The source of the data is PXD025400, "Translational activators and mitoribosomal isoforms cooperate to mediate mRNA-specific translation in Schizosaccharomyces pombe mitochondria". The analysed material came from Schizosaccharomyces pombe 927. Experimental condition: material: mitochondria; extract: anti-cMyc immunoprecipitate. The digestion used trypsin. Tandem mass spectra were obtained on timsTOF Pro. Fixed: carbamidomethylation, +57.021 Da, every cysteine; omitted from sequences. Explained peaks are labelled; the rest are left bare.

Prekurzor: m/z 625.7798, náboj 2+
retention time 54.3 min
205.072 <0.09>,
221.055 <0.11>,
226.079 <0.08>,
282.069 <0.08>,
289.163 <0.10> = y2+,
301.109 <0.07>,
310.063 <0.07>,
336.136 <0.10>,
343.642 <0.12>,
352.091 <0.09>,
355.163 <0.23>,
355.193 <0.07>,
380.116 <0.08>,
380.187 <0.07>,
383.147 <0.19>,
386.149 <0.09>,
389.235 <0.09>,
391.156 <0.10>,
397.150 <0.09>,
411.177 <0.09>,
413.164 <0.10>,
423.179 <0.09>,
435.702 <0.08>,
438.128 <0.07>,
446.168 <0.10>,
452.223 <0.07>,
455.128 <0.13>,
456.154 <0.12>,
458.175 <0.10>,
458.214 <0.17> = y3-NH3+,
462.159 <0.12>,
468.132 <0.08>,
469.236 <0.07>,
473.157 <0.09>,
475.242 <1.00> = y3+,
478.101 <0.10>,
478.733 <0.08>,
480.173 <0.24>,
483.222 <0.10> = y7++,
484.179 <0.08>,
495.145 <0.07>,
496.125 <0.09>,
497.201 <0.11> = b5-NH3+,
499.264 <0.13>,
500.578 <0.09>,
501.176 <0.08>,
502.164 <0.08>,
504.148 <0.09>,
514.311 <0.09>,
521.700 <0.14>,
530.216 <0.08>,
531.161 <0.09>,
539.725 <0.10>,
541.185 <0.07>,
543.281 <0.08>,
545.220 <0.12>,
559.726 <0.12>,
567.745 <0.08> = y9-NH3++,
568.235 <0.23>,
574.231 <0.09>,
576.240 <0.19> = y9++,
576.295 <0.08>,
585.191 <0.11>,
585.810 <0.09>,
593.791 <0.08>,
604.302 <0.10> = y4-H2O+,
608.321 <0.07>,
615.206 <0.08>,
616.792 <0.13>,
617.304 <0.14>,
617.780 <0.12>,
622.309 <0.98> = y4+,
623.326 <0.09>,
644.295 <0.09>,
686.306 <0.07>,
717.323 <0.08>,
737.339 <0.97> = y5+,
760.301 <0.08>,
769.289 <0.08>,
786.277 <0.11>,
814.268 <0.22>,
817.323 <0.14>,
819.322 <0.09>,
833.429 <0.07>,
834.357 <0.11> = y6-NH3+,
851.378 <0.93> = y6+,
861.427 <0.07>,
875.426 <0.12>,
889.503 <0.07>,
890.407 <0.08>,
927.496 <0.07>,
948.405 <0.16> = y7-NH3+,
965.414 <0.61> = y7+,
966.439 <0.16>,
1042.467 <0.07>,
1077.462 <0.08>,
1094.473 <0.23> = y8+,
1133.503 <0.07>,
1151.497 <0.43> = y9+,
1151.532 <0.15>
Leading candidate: VGENNDFWNR
Estimated probability: 99%
Elemental formula: C54H75N17O18; Calculated mass: 1249.5476 Da; Matched intensity: 43%; Cleavages seen: 8 of 9; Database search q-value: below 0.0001; Protein: Uncharacterized protein C4B3.03c (SPCC4B3.03c, Q9USJ3); Location: 401-410; Species: Schizosaccharomyces pombe; Residues the ladder does not order: N9-R10